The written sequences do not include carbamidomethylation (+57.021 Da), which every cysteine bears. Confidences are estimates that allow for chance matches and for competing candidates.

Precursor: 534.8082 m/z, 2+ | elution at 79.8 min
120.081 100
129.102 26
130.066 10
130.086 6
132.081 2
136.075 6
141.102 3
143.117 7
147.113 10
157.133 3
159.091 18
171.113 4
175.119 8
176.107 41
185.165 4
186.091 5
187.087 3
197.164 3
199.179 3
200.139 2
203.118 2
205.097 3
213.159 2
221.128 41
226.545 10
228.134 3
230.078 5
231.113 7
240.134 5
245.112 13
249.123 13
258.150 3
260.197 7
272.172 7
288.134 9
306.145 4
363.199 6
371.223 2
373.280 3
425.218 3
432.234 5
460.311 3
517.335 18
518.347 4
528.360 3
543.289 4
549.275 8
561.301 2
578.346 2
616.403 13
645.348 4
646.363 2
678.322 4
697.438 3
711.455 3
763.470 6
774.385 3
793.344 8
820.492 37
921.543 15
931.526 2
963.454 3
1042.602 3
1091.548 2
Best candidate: FTGFVGSLLK 0.99
PTMs: none
Elemental formula: C52H81N11O13
Theoretical neutral mass: 1067.6015 Da
Cleavages seen: 9 of 9
Protein: EDD domain protein, DegV family (Ferpe_0426, H9UAM3)
Measured neutral mass: 1067.602 Da
Residues the ladder does not order: none
Fragment assignments:
120.081  immonium F
129.102  y1-H2O
130.086  y1-NH3
147.113  y1
205.097  GF internal
221.128  a2
231.113  b2-H2O
249.123  b2
260.197  y2
288.134  b3-H2O
306.145  b3
373.280  y3
460.311  y4
517.335  y5
616.403  y6
678.322  b7-H2O
763.470  y7
820.492  y8
921.543  y9
Likely also present: KVIIWGIDEWSTR [z=3] - y1 175.119, y3 363.199, y4 549.275, b6 697.438, y6 793.344, y8 963.454

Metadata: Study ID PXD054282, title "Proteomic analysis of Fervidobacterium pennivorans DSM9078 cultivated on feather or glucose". The sample is from Fervidobacterium pennivorans DSM 9078. Protease for the digest: trypsin. Analysis was carried out on Orbitrap Exploris 480.